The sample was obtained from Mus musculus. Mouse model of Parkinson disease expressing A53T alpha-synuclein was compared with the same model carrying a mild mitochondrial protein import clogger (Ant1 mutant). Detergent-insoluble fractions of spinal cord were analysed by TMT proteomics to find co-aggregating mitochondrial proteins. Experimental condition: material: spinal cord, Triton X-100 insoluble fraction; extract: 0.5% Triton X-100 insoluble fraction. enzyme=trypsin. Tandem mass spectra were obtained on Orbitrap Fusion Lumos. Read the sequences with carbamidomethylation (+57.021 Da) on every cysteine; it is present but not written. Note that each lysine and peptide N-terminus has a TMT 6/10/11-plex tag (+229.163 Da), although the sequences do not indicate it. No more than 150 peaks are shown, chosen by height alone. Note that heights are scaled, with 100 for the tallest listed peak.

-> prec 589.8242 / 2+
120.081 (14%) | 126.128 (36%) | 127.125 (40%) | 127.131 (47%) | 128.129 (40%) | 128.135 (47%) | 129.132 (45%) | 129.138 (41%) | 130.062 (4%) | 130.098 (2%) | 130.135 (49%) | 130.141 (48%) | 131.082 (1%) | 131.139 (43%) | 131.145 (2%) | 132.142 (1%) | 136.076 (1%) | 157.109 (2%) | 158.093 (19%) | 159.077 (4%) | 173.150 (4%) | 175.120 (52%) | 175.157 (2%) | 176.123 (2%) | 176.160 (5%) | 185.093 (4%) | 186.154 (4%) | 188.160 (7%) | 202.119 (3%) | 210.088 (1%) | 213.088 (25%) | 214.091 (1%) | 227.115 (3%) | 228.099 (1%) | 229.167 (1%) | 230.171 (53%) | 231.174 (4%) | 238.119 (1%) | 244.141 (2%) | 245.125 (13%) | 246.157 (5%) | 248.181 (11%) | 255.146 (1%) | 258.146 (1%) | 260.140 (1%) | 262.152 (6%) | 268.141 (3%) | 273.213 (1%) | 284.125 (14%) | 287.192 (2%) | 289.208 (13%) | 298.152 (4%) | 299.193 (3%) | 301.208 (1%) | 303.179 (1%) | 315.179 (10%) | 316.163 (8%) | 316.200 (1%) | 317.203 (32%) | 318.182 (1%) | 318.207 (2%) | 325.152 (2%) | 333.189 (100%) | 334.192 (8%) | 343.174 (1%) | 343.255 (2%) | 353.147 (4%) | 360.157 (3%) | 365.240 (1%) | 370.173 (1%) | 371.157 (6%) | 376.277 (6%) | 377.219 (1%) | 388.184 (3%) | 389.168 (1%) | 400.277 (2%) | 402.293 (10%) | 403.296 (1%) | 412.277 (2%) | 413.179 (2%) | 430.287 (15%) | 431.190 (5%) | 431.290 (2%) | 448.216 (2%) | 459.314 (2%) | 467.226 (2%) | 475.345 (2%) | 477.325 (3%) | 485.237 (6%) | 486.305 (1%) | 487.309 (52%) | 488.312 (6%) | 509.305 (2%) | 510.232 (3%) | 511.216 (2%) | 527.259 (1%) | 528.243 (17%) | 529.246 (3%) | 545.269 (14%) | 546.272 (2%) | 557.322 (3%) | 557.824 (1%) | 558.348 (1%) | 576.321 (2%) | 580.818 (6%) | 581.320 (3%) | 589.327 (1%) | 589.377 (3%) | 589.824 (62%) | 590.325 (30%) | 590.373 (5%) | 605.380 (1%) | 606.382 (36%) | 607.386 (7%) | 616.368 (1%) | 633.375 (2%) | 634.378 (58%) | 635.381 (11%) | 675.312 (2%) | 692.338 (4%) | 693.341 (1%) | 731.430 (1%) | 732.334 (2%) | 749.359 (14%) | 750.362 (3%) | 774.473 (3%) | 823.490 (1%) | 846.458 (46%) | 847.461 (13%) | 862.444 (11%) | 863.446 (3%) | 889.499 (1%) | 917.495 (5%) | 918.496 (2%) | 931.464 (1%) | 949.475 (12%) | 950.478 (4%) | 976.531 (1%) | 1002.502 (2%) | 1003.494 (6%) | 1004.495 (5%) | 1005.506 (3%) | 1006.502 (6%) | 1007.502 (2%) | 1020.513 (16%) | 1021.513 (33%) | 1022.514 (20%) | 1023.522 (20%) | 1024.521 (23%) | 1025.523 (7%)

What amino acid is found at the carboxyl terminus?
Residue: arginine (R).

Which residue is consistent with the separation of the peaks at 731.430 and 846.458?
It works out to 115.028, which fits aspartate (D) (residue mass 115.027).

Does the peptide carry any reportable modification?
No.

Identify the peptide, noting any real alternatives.
SLGFPDASR - very high

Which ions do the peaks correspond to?
175.120 -> y1, 262.152 -> y2, 333.189 -> y3, 448.216 -> y4, 545.269 -> y5, 692.338 -> y6, 749.359 -> y7, 862.444 -> y8, 317.203 -> b1, 430.287 -> b2, 487.309 -> b3, 634.378 -> b4, 731.430 -> b5, 846.458 -> b6, 917.495 -> b7, 157.109 -> y1-H2O, 158.093 -> y1-NH3, 244.141 -> y2-H2O, 245.125 -> y2-NH3, 315.179 -> y3-H2O, 316.163 -> y3-NH3, 431.190 -> y4-NH3, 527.259 -> y5-H2O, 528.243 -> y5-NH3, 675.312 -> y6-NH3, 732.334 -> y7-NH3, 412.277 -> b2-H2O, 616.368 -> b4-H2O, 289.208 -> a1, 402.293 -> a2, 459.314 -> a3, 606.382 -> a4, 889.499 -> a7, 580.818 -> precursor-H2O++, 589.824 -> precursor++, 131.082 -> AS-CO internal, 159.077 -> AS internal, 185.093 -> PD-CO internal, 213.088 -> PD internal, 284.125 -> PDA internal, 318.182 -> LGF internal, 360.157 -> FPD internal, 371.157 -> PDAS internal, 120.081 -> imm F, 230.171 -> whole tag, 126.128 -> reporter ion, 127.125 -> reporter ion, 127.131 -> reporter ion, 128.129 -> reporter ion, 128.135 -> reporter ion, 129.132 -> reporter ion, 129.138 -> reporter ion, 130.135 -> reporter ion, 130.141 -> reporter ion, 131.139 -> reporter ion, 131.145 -> reporter ion, 132.142 -> reporter ion M+1, 176.123 -> y1 M+1, 214.091 -> PD internal M+1, 231.174 -> whole tag M+1, 318.207 -> b1 M+1, 334.192 -> y3 M+1, 403.296 -> a2 M+1, 431.290 -> b2 M+1, 488.312 -> b3 M+1, 529.246 -> y5-NH3 M+1, 546.272 -> y5 M+1, 581.320 -> precursor-H2O++ M+1, 590.325 -> precursor++ M+1, 607.386 -> a4 M+1, 635.381 -> b4 M+1, 693.341 -> y6 M+1, 750.362 -> y7 M+1, 847.461 -> b6 M+1, 863.446 -> y8 M+1, 918.496 -> b7 M+1